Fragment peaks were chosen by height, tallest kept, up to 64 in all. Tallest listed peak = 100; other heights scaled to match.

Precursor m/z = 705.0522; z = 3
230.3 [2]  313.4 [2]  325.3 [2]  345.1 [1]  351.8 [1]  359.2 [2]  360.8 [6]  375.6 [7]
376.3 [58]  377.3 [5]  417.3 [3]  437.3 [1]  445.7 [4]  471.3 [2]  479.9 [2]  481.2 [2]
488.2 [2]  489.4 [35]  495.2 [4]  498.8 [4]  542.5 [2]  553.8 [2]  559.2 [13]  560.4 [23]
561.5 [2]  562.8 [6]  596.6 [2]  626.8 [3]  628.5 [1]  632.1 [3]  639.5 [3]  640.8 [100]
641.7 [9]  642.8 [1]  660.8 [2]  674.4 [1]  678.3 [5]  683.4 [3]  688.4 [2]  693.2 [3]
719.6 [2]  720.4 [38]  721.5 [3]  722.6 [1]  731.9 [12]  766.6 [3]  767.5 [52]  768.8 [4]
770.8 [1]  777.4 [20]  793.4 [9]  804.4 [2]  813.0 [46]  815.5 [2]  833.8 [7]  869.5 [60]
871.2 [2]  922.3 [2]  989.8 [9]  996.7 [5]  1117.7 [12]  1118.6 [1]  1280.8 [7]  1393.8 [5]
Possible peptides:
  [TMT6plex]-EYGVDPVQYLC[Carbamidomethyl]ALK[TMT6plex] | firm
Matched intensity: 84% | Backbone bonds with an ion: 10 of 13 | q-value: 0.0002 | Protein: Band 7/Mec-2 family protein (PAPYR_6791, A0ABQ8UGX3)
Annotation: {"y4^2": 360.8, "y1": 376.3, "y1 13C": 377.3, "y5^2": 417.3, "y2-18": 471.3, "y2": 489.4, "y6^2": 498.8, "b8^2": 559.2, "y3": 560.4, "y3 13C": 561.5, "y7^2": 562.8, "b9-18^2": 632.1, "b9^2": 640.8, "b4": 678.3, "y4": 720.4, "y4 13C": 721.5, "y11^2": 767.5, "b11^2": 777.4, "b5": 793.4, "b12^2": 813.0, "b13^2": 869.5, "b7": 989.8, "y6": 996.7, "b8": 1117.7, "b8 13C": 1118.6, "b9": 1280.8, "b10": 1393.8}

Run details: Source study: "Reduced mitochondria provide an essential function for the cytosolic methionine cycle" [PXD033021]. The sample was prepared from Paratrimastix pyriformis. Sample conditions: material: cells; tmt channels: differential centrifugation subcellular fractions (LOPIT). The proteins had been digested by trypsin. The spectra come from Orbitrap Fusion, and fragmentation was by CID. Fragment masses are of low resolution, good to about 0.5 m/z.